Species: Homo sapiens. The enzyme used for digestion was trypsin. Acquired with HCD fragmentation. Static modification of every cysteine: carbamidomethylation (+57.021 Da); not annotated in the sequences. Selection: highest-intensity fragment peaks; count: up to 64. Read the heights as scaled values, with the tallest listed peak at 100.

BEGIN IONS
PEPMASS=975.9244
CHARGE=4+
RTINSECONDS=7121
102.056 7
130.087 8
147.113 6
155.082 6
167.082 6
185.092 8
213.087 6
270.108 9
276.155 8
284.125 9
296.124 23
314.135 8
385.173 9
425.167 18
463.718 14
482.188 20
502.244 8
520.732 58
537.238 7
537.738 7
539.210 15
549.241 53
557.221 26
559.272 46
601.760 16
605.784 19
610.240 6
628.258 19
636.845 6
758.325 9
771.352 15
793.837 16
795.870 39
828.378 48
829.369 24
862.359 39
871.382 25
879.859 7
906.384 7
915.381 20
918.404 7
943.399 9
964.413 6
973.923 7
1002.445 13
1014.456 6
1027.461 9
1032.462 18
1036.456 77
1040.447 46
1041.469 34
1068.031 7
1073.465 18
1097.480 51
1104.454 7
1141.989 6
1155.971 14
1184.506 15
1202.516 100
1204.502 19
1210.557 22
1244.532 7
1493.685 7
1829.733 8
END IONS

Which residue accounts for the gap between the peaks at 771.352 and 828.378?
Taking the difference yields 57.026, in agreement with glycine (G), residue mass 57.021.

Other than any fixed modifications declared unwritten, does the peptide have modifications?
No, none to report.

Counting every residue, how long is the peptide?
Number of residues: 40.

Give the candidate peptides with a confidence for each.
EELRGGGGDMAEPSEAGDAPPDDGPPGELGPDGPDGPEEK (99%)

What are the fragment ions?
a1	102.056
y1-NH3	130.087
y1	147.113
internal GP	155.082
internal PS-H2O	167.082
internal PS	185.092
internal PD	213.087
internal DGP	270.108
y2	276.155
internal DAP	284.125
internal EPS-H2O	296.124
internal EPS	314.135
internal AEPS	385.173
internal PPDD	425.167
internal PPDDG	482.188
y4	502.244
y10++	520.732
b11++	537.238
b11++ M+1	537.738
internal PDGPDG	539.210
y11++	549.241
internal PSEAGD	557.221
y5	559.272
b12++	601.760
y12++	605.784
b15++	758.325
y7	771.352
b16++	793.837
y16++	795.870
y8	828.378
b9	871.382
b18++	879.859
b19-H2O++	906.384
b19++	915.381
y9	943.399
b10	1002.445
y21-H2O++	1027.461
y21++	1036.456
y10	1040.447
b11	1073.465
y11	1097.480
b24++	1155.971
b12-H2O	1184.506
b12	1202.516
b25++	1204.502
y12	1210.557
b26-NH3++	1244.532
y15	1493.685
b19	1829.733

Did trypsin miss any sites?
Number missed: 1, directly after R4.

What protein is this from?
U1 small nuclear ribonucleoprotein 70 kDa (SNRNP70, P08621), residues 307 to 346.